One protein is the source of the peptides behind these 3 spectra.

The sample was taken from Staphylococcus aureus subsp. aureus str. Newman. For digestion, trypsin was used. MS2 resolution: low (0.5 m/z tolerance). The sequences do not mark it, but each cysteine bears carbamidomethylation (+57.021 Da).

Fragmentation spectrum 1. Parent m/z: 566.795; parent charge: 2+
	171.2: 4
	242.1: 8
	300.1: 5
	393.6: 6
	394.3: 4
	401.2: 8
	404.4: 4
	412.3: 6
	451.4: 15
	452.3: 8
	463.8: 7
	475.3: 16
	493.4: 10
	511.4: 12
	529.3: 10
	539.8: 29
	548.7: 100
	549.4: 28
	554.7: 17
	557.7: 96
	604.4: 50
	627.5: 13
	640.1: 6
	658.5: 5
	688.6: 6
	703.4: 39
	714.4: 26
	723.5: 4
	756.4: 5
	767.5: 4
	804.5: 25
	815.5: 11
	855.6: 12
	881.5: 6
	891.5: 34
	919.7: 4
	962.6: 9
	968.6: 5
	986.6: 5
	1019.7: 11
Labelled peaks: 404.4 is y(3) +QEK | 475.3 is y(4) +A | 604.4 is y(5) +E | 703.4 is y(6) +V | 804.5 is y(7) +T | 891.5 is y(8) +S | 962.6 is y(9) +A | 1019.7 is y(10) +G | 171.2 is b(2) +LG | 242.1 is b(3) +A | 529.3 is b(6) +STV | 658.5 is b(7) +E | 986.6 is b(10) +AQE | 412.3 is b(5)-H2O | 511.4 is b(6)-H2O | 968.6 is b(10)-H2O | 557.7 is p-H2O²⁺
Peptide candidates:
* LGASTVEAQEK (99%)

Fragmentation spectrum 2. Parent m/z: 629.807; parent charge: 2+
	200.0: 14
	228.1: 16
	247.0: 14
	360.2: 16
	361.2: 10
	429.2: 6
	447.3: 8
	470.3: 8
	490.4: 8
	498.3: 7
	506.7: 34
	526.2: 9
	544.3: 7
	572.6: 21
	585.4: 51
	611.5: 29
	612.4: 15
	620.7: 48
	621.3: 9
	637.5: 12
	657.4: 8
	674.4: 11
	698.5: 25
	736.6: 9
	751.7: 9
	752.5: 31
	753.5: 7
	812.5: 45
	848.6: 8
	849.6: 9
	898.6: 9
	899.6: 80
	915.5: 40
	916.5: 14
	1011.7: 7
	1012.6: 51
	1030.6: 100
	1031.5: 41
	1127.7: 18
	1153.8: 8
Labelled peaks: 470.3 is y(4) | 585.4 is y(5) +D | 698.5 is y(6) +I | 812.5 is y(7) +N | 899.6 is y(8) +S | 1012.6 is y(9) +L | 506.7 is y(9)²⁺ | 1127.7 is y(10) +D | 247.0 is b(2) +MD | 360.2 is b(3) +L | 447.3 is b(4) +S | 674.4 is b(6) +NI | 429.2 is b(4)-H2O | 544.3 is b(5)-NH3 | 657.4 is b(6)-NH3 | 620.7 is p-H2O²⁺
Peptide candidates:
* MDLSNIDDTVK(+8.01) (99%)

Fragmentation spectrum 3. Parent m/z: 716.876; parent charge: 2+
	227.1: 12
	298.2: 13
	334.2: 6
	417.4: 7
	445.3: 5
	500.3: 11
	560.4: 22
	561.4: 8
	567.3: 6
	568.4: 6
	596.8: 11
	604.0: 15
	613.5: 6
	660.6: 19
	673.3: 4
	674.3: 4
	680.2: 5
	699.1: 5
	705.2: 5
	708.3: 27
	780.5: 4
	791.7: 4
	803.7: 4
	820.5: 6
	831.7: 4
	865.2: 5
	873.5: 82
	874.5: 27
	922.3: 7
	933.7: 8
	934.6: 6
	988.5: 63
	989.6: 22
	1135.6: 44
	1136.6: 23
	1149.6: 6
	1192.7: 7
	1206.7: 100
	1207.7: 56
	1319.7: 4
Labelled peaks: 500.3 is y(4) | 613.5 is y(5) +L | 873.5 is y(7) +PY | 988.5 is y(8) +D | 1135.6 is y(9) +F | 1206.7 is y(10) +A | 604.0 is y(10)²⁺ | 1319.7 is y(11) +L | 660.6 is y(11)²⁺ | 227.1 is b(2) +IL | 298.2 is b(3) +A | 445.3 is b(4) +F | 560.4 is b(5) +D | 820.5 is b(7) +PY | 933.7 is b(8) +L | 1149.6 is b(10) +TD | 417.4 is a(4) | 561.4 is b(5) M+1 | 874.5 is y(7) M+1 | 934.6 is b(8) M+1 | 989.6 is y(8) M+1 | 1136.6 is y(9) M+1 | 1207.7 is y(10) M+1
Peptide candidates:
* ILAFDPYLTDEK(+8.01) (99%)

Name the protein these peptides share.
D-3-phosphoglycerate dehydrogenase (serA, A0A0H3KDB7).

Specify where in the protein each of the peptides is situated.
ILAFDPYLTDEK (169-180), LGASTVEAQEK (282-292), MDLSNIDDTVK (319-329).

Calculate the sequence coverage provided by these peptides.
6% coverage, from 34 of 534 residues.